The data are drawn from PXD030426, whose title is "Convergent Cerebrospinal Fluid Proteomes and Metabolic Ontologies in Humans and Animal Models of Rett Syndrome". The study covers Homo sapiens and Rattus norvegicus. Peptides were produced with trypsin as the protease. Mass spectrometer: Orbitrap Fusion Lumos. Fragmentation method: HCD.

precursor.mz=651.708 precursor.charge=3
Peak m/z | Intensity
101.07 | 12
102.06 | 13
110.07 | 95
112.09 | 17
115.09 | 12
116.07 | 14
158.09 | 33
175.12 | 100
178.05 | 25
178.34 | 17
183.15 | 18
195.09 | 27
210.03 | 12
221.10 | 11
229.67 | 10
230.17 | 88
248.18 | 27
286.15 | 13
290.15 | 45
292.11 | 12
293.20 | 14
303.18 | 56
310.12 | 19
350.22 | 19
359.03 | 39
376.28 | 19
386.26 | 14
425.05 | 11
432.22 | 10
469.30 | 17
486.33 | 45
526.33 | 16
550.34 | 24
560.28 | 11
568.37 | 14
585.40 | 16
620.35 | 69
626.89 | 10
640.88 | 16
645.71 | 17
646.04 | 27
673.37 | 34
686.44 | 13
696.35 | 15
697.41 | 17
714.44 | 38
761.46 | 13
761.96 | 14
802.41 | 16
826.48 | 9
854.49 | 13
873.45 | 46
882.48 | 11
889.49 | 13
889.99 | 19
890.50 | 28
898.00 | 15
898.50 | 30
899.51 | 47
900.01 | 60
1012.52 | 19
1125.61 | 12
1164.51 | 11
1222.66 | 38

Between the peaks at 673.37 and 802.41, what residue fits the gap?
Observed 129.04, residue mass 129.04, matched to glutamate (E).

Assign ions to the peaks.
y1 +R (175.12), y3 +GA (303.18), y4 +E (432.22), y5 +Q (560.28), y6 +L (673.37), y7 +E (802.41), y8 +A (873.45), y11 2+ +PLR (620.35), b2 +QK(+229.16) (486.33), b3 +V (585.40), b3 2+ (293.20), b4 +E (714.44), b9 2+ (640.88), b11 2+ +LQ (761.46), b13 2+ +EG (854.49), y1-NH3 (158.09), y3-NH3 (286.15), y9-NH3 (1012.52), y10-NH3 (1125.61), y11-NH3 (1222.66), b2-NH3 (469.30), b3-NH3 (568.37), b4-NH3 (697.41), a1 (101.07), a4 (686.44), precursor-H2O 3+ (645.71), precursor-NH3 3+ (646.04), immonium E (102.06), immonium R-NH3 (112.09), whole tag (230.17), b11 2+ isotope (761.96)

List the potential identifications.
QK(+229.16)VEPLRAELQEGAR - very strong, 99%

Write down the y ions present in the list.
y1, y3, y4, y5, y6, y7, y8 and y11.

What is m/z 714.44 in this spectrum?
m/z 714.44 is labelled b4, which refers to the first 4 residues (QKVE), charge 1+.

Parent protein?
Apolipoprotein A-I (APOA1, P02647, Homo sapiens), residues 141 to 155.